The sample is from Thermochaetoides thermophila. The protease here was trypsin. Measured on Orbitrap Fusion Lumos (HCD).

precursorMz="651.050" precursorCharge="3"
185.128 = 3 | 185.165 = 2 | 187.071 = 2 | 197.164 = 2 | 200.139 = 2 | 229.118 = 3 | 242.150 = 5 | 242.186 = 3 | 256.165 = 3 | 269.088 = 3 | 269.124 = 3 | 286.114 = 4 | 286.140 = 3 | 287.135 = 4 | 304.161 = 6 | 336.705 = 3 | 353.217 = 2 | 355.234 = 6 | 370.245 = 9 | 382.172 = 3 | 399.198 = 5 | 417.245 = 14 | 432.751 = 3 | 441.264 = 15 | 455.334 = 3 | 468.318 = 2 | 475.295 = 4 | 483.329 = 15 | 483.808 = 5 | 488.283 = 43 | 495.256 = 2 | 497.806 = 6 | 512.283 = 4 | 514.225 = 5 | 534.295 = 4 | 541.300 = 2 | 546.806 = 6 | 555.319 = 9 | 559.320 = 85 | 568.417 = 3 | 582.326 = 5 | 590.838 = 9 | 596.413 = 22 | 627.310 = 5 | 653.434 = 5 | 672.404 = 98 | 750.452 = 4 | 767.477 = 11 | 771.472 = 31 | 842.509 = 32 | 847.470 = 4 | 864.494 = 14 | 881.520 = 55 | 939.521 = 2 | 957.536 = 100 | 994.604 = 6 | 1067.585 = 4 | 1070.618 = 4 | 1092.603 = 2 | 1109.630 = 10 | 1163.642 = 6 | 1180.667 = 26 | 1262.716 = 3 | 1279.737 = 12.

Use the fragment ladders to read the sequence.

Neutral precursor mass: 1950.128 Da, from m/z 651.050 at charge 3+.

y-ion series, C-terminus onward, starting at 19.018 (water plus a proton):
y2 304.161: +285.143 = possibly E + R, or V + W (order not shown)
y3 417.245: +113.084 = L/I
y4 488.283: +71.038 = A
y5 559.320: +71.037 = A
y6 672.404: +113.084 = L/I
y7 771.472: +99.068 = V
y8 842.509: +71.037 = A
y9 957.536: +115.027 = D
y10 1070.618: +113.082 = L/I
Final y -> MH+: 880.52 = an unread stretch

Stepping through the b ions from the N-terminus, beginning from a proton (1.007):
b2 242.186: +241.179 = possibly K + L/I (order not shown)
b3 370.245: +128.059 = Q
b4 483.329: +113.084 = L/I
b5 596.413: +113.084 = L/I
b6 653.434: +57.021 = G
b7 767.477: +114.043 = N
b8 881.520: +114.043 = N
b9 994.604: +113.084 = L/I
b10 1109.630: +115.026 = D
b11 1180.667: +71.037 = A
b12 1279.737: +99.070 = V

What the steps support is [241.179 Da]QLLGNNLDAVLAAL[285.143 Da]; they leave the rest open. Read L as L or I.

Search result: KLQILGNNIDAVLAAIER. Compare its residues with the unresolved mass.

KL accounts for the 241.179 gap (calc. 241.179).
ER accounts for the 285.143 gap (calc. 285.144).
The peptide's calculated mass is 1950.126 Da.

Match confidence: 0.99
What each peak is: internal LA 185.13; internal DA 187.07; internal ID 229.12; internal LQ 242.15; b2 242.19; internal LAA 256.17; internal GNN 286.11; internal DAV 286.14; y2-NH3 287.14; y2 304.16; y6^2 336.71; b3-NH3 353.22; internal LQI 355.23; b3 370.25; internal LGNN 399.20; y3 417.25; b8-NH3^2 432.75; b8^2 441.26; a4 455.33; internal LQIL 468.32; b4 483.33; y4 488.28; b9^2 497.81; b10-NH3^2 546.81; b10^2 555.32; y5 559.32; a5 568.42; b11-NH3^2 582.33; b11^2 590.84; b5 596.41; b6 653.43; y6 672.40; b7-NH3 750.45; b7 767.48; y7 771.47; y8 842.51; b8-NH3 864.49; b8 881.52; y9-H2O 939.52; y9 957.54; b9 994.60; y10 1070.62; b10-NH3 1092.60; b10 1109.63; b11-NH3 1163.64; b11 1180.67; b12-NH3 1262.72; b12 1279.74